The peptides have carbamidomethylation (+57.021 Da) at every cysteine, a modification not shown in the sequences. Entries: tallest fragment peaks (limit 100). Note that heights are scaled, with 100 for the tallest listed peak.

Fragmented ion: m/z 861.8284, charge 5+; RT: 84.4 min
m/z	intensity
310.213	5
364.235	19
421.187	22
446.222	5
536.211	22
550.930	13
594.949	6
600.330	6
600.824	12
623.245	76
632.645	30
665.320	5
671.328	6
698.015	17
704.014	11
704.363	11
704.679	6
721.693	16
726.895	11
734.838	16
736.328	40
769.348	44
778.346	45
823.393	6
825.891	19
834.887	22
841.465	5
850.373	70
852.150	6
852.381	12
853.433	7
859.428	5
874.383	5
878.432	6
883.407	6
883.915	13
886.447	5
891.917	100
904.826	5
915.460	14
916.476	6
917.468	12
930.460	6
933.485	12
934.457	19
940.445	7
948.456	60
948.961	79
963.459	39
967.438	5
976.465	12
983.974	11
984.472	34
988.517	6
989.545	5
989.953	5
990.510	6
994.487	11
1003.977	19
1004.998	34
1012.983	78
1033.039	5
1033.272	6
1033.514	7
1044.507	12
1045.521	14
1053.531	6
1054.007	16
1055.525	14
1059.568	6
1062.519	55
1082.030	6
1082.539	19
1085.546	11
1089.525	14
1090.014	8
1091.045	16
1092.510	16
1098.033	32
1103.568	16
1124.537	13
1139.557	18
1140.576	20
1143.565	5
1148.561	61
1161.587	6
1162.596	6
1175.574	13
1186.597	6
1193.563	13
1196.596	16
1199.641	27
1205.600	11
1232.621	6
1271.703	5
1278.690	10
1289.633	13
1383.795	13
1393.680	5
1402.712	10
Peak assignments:
364.235	b(3)
421.187	y(3)
536.211	y(4)
594.949	b(15)+++
623.245	y(5)
632.645	b(16)+++
704.014	b(18)+++
734.838	b(12)++
736.328	y(6)
769.348	b(13)-H2O++
778.346	b(13)++
825.891	b(14)-H2O++
834.887	b(14)++
850.373	y(7)
891.917	b(15)++
948.456	b(16)++
948.961	b(16)++ 13C
963.459	y(8)
984.472	y(17)++
1003.977	y(18)-H2O++
1004.998	b(17)++
1012.983	y(18)++
1054.007	y(19)-NH3++
1055.525	b(18)++
1062.519	y(19)++
1082.030	b(19)-H2O++
1082.539	b(19)-NH3++
1089.525	y(20)-NH3++
1091.045	b(19)++
1092.510	y(9)
1098.033	y(20)++
1124.537	b(9)
1139.557	y(31)+++
1140.576	b(20)++
1148.561	y(21)++
1193.563	y(10)
1196.596	y(22)-NH3++
1393.680	y(12)
Match: LHLSYCNHVTDQSINLLTAVGTTTRDSLTEINLSDCNK via the M+1 peak
How sure: 90%
Elemental formula: C180H295N53O65S2
Monoisotopic mass: 4303.0849 Da
Explained intensity: 69%
Organism: Homo sapiens

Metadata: The origin of the sample is Homo sapiens. Sample details: strain: U2OS; treatment: untreated; time: 0 h; extract: His10-SUMO-2 conjugate purification (denaturing). The peptides come from proteins digested with trypsin. MS2 fragmentation method: HCD.